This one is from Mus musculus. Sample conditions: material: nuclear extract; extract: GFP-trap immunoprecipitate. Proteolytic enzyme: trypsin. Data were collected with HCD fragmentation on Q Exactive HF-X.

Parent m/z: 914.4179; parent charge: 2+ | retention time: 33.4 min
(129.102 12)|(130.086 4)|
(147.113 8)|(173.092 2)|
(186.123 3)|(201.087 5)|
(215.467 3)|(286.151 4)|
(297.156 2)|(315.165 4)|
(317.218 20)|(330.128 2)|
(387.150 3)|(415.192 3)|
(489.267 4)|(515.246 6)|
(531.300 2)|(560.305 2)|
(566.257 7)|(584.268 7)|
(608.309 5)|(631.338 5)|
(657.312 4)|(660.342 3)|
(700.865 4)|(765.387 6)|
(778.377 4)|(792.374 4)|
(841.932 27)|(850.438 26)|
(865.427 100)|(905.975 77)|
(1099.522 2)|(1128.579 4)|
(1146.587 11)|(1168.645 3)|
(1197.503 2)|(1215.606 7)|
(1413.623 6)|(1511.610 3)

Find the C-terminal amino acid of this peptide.
Lysine, K.

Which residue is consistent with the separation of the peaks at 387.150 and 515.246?
Gap: 128.096 | Match: lysine (K) | Residue mass: 128.095

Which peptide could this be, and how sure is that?
AEEGKS[Phospho]PFRDAAGDGIK
Posterior probability: 0.99

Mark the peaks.
y1-H2O (129.102), y1-NH3 (130.086), y1 (147.113), a2 (173.092), int GK (186.123), b2 (201.087), int EGK-H2O (297.156), int EGK (315.165), y3 (317.218), b3 (330.128), b4 (387.150), y5 (489.267), b5 (515.246), y6 (560.305), b6-H3PO4 (584.268), y12-H3PO4++ (608.309), y7 (631.338), y14-H3PO4++ (700.865), y15-H3PO4++ (765.387), b16-H3PO4++ (792.374), parent-H3PO4++ (865.427), b10-H3PO4 (1099.522), y11-H2O (1128.579), y11 (1146.587), b10 (1197.503), y12-H3PO4 (1215.606), b14-H3PO4 (1413.623), b14 (1511.610)

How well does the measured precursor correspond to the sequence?
From the calculated m/z, 914.4173, an error of +0.7 ppm follows.

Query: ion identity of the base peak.
You are looking at parent-H3PO4++ at m/z 865.427, which corresponds to the whole peptide after loss of phosphoric acid.